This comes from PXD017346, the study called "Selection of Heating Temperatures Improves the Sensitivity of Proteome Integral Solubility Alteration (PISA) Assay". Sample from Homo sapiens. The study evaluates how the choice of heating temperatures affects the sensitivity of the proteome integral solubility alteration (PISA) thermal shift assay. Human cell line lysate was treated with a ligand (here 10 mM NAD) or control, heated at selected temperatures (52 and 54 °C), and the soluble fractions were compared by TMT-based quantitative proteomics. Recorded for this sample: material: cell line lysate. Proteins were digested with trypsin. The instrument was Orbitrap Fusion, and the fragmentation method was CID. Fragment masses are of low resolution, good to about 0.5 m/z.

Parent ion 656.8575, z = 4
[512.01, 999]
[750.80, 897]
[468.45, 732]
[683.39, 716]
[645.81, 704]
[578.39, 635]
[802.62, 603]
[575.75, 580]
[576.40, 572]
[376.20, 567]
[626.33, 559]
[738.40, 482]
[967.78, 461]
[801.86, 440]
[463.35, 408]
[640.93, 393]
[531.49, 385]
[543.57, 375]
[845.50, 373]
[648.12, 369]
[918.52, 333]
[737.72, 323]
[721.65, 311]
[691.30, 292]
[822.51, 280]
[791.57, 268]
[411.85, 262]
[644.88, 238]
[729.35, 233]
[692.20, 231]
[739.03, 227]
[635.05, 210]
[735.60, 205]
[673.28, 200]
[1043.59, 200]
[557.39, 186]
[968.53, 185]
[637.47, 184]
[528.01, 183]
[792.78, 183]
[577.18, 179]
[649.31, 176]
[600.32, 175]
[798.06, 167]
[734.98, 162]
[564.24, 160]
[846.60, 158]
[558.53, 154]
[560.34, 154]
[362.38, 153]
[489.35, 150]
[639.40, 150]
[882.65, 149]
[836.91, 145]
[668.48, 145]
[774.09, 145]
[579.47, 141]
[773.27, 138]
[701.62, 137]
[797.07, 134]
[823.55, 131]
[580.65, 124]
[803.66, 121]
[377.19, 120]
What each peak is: 376.20 (y1 +K[TMT6plex]), 463.35 (y2 +S), 578.39 (y3 +D), 691.30 (y4 +L), 737.72 (y10++), 801.86 (y12++ +GA), 845.50 (y13++ +S), 626.33 (b4), 822.51 (b6 +PV), 575.75 (b10++), 967.78 (b16++), 560.34 (y3-H2O), 377.19 (y1 isotope), 579.47 (y3 isotope), 823.55 (b6 isotope)
Sequences that fit:
* [TMT6plex]-APEVPVISGAFC[Carbamidomethyl]YDVVLDSK[TMT6plex] 99%
Modifications: a TMT 6/10/11-plex tag on the N-terminus, carbamidomethylation on C12 and a TMT 6/10/11-plex tag on K20
Formula: C114[13C]8H192N24[15N]2O35S
Monoisotopic mass: 2623.3973 Da
Error: +1.4 ppm
Cleavages seen: 9 of 19
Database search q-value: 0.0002
Organism: Homo sapiens
Neutral mass: 2623.401 Da